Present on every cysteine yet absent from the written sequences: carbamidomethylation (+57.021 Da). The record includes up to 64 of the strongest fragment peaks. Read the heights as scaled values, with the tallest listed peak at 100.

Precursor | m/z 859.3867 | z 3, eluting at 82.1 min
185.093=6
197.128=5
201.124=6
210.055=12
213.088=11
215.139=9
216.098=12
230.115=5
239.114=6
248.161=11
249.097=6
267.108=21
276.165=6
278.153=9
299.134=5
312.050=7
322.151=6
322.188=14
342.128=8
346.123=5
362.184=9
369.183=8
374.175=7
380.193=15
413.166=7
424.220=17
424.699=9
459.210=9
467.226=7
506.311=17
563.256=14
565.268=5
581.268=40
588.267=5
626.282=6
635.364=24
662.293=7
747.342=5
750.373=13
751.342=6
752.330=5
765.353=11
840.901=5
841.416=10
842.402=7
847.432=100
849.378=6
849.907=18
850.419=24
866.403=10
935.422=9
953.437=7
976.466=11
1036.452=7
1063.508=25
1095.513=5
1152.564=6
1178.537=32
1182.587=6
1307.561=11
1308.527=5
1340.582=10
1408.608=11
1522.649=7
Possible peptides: {"HEISNPSTSTNTEDSEPDEAIFR": 0.99}
Mods: none
Molecular formula: C106H162N30O45
Calculated mass: 2575.1310 Da
Mass error: +2.8 ppm
Share of listed intensity explained: 68%
Backbone bonds with an ion: 17 of 22
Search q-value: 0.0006
Peaks accounted for:
185.093=6 "PS internal"
197.128=5 "unassigned"
201.124=6 "IS internal"
210.055=12 "unassigned"
213.088=11 "PD internal"
215.139=9 "unassigned"
216.098=12 "TN internal"
230.115=5 "unassigned"
239.114=6 "a2"
248.161=11 "unassigned"
249.097=6 "b2-H2O"
267.108=21 "b2"
276.165=6 "unassigned"
278.153=9 "unassigned"
299.134=5 "SNP internal"
312.050=7 "unassigned"
322.151=6 "unassigned"
322.188=14 "y2"
342.128=8 "EPD internal"
346.123=5 "TED internal"
362.184=9 "b3-H2O"
369.183=8 "unassigned"
374.175=7 "b7-H2O²⁺"
380.193=15 "b3"
413.166=7 "PDEA internal"
424.220=17 "y7²⁺"
424.699=9 "b8-H2O²⁺"
459.210=9 "unassigned"
467.226=7 "b4"
506.311=17 "y4"
563.256=14 "b5-H2O"
565.268=5 "unassigned"
581.268=40 "b5"
588.267=5 "PSTSTN internal"
626.282=6 "b12-H2O²⁺"
635.364=24 "unassigned"
662.293=7 "unassigned"
747.342=5 "b7-H2O"
750.373=13 "y6"
751.342=6 "unassigned"
752.330=5 "unassigned"
765.353=11 "b7"
840.901=5 "unassigned"
841.416=10 "unassigned"
842.402=7 "unassigned"
847.432=100 "y7"
849.378=6 "b8-NH3"
849.907=18 "unassigned"
850.419=24 "unassigned"
866.403=10 "b8"
935.422=9 "b9-H2O"
953.437=7 "b9"
976.466=11 "y8"
1036.452=7 "unassigned"
1063.508=25 "y9"
1095.513=5 "unassigned"
1152.564=6 "unassigned"
1178.537=32 "y10"
1182.587=6 "unassigned"
1307.561=11 "y11"
1308.527=5 "unassigned"
1340.582=10 "unassigned"
1408.608=11 "y12"
1522.649=7 "y13"

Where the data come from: Species in the dataset: Caenorhabditis elegans and Homo sapiens. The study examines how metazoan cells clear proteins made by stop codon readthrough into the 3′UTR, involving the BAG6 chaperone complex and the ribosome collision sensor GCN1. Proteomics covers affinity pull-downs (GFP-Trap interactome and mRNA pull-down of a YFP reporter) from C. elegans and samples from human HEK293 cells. Proteolysis was carried out with trypsin. The measurements used Q Exactive HF as the mass spectrometer and HCD for fragmentation.